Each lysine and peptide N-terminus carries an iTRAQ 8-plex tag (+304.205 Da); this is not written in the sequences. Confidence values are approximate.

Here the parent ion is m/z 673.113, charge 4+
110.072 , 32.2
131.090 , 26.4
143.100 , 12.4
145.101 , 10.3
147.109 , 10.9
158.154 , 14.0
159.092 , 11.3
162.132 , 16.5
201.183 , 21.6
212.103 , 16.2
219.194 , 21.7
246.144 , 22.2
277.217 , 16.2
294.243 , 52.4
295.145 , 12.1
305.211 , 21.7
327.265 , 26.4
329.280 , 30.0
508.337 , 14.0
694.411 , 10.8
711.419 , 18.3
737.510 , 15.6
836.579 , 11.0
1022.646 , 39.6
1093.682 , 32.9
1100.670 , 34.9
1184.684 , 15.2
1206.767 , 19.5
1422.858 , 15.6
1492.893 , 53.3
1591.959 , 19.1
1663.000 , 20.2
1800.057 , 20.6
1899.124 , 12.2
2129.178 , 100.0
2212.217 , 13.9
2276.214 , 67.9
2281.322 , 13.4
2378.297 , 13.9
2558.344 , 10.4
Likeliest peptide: KVADALTNAVAHVDDM[Oxidation]PNAL
Est. probability: 0.80
Lower-ranked matches: KVADALTNAVAHVDDMP[Oxidation]NAL (0.15)
The site of the modification is ambiguous.
Source protein: Hemoglobin subunit alpha (HBA1, P69905)
Protein's organism: Homo sapiens
Observed mass: 2688.423 Da
Ion assignments under the best match:
110.072: immonium H
212.103: internal PN
305.211: intact tag
737.510: b1
836.579: b2
1022.646: b4
1093.682: b5
1206.767: b6
1492.893: b9
1591.959: b10
1663.000: b11
1800.057: b12
1899.124: b13
2129.178: b15
2212.217: b16-CH4SO
2276.214: b16
2558.344: b19

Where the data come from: Biological source: Homo sapiens. Recorded for this sample: material: wound scraping; clinical group: neuropathic diabetic foot ulcer. Digestion of the proteins employed trypsin. Acquired on Q Exactive. Multiply charged fragments may be listed at their singly charged m/z, since the data were charge-deconvoluted.